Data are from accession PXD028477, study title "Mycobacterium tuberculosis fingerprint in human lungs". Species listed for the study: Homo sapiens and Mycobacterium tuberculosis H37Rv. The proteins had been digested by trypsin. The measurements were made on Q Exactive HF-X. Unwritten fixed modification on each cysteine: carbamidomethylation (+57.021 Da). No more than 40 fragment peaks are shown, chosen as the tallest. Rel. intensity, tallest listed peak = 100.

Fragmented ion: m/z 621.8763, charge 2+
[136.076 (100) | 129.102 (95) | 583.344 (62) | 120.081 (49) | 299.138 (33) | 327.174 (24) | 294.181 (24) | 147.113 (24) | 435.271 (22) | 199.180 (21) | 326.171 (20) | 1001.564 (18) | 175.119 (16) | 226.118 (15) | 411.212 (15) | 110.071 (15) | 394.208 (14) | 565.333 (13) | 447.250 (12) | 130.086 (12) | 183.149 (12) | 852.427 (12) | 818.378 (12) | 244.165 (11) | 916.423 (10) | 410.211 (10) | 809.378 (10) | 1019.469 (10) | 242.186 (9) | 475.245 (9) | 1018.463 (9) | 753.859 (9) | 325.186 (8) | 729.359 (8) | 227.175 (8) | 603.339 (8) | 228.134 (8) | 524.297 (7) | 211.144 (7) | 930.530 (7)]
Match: IKASFIPPLEK
Match confidence: very high
Runners-up: n/a
Mods: none
Elemental formula: C60H99N13O15
Monoisotopic mass: 1241.7384 Da
Matched intensity: 37%
Bonds covered: 5 of 10
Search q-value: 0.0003
Taxon: Bos taurus
Residues the ladder does not order: S4-I6, P7-E10
Fragment ions: {"imm(F)": 120.081, "y1-H2O": 129.102, "y1-NH3": 130.086, "y1": 147.113, "b2": 242.186, "y10++": 565.333, "y5": 583.344, "y8": 930.530, "y9": 1001.564}